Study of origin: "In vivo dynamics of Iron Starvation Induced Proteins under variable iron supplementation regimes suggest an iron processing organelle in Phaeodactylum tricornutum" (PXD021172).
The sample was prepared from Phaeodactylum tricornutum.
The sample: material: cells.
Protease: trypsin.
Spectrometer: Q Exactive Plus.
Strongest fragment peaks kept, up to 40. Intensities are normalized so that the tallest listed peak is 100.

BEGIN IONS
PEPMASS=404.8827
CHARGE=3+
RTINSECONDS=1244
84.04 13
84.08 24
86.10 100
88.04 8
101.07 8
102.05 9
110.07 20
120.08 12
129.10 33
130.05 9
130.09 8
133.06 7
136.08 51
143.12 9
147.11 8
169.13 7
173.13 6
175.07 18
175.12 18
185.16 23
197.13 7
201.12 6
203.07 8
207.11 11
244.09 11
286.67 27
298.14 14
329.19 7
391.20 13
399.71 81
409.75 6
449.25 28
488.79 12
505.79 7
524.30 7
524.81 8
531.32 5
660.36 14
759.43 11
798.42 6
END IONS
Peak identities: 175.12 = y1 | 329.19 = y3 | 286.67 = y5++ | 798.42 = y7 | 399.71 = y7++ | 449.25 = y8++ | 505.79 = y9++ | 203.07 = b2 | 391.20 = y7-NH3++ | 298.14 = b3-H2O | 88.04 = a1 | 175.07 = a2 | 169.13 = internal VP-CO | 173.13 = internal SL-CO | 197.13 = internal VP | 201.12 = internal SL | 84.04 = immonium E-H2O | 86.10 = immonium L/I | 102.05 = immonium E
ID: DSLVPESRPGR
Estimated probability: 99%
Precursor error: +0.3 ppm; Matched intensity: 56%; Backbone bonds with an ion: 6 of 10; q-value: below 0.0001; Source protein: AAA+ ATPase domain-containing protein (PTTT1_LOCUS54, A0A8J9WY71); Taxon: Phaeodactylum tricornutum; Order taken from the database: D1-S2, P5-E6, S7-R8, P9-G10